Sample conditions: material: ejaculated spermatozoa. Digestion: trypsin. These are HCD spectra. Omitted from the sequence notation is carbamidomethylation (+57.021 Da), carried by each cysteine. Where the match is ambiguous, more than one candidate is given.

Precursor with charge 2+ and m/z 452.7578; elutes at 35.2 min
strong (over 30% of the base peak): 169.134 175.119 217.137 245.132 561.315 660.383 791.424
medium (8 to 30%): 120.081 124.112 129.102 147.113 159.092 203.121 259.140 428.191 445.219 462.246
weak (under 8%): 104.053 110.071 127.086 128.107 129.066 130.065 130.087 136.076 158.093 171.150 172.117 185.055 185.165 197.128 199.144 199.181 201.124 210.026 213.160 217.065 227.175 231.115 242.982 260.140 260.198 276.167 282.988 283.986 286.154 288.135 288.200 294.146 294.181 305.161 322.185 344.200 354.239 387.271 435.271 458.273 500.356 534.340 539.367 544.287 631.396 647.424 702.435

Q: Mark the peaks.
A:
104.053  Imm-M
158.093  y1-17
159.092  Imm-W
171.150  int(VV-28)
175.119  y1
199.144  int(VV)
203.121  int(MV-28)
217.137  a2
231.115  int(MV)
245.132  b2
259.140  y2-17
260.140  int(WT-28)
276.167  y2
286.154  int(VW)
288.135  int(WT)
322.185  y5-17(2+)
344.200  b3
445.219  y3-17
462.246  y3
544.287  y4-17
561.315  y4
660.383  y5
791.424  y6

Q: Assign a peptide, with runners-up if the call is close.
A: IMVVWTR (0.99)